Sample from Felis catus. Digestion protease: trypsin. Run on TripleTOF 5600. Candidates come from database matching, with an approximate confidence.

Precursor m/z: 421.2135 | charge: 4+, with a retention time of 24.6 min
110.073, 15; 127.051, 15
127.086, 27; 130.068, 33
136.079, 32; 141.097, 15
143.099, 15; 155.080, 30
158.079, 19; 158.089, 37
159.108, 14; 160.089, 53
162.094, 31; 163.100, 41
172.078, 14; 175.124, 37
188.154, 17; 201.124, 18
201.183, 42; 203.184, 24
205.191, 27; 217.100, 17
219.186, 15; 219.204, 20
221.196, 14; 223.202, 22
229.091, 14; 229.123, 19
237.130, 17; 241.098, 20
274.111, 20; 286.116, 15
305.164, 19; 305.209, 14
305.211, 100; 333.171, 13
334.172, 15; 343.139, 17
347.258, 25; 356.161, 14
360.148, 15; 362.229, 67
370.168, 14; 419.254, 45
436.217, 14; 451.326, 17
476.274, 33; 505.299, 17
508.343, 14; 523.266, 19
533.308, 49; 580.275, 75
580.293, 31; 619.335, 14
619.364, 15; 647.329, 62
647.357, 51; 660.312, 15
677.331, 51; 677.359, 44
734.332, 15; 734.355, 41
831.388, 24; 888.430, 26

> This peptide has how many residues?
Peptide length = 15 residues.

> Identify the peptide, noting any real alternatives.
(itraq8)-GGGGNFGPGPGSNFR [99%]

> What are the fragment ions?
523.266 -> y4, 580.293 -> y5, 677.331 -> y6, 734.355 -> y7, 888.430 -> y9, 362.229 -> b1, 419.254 -> b2, 476.274 -> b3, 533.308 -> b4, 647.329 -> b5, 305.164 -> y2-NH3, 660.312 -> y6-NH3, 505.299 -> a4, 229.091 -> int(GGN), 305.211 -> whole tag

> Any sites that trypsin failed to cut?
No missed cleavages.

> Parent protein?
Heterogeneous nuclear ribonucleoproteins A2/B1 (HNRNPA2B1, A0ABI7XMH4), residues 305 to 319.

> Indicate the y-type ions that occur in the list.
y4, y5, y6, y7 and y9.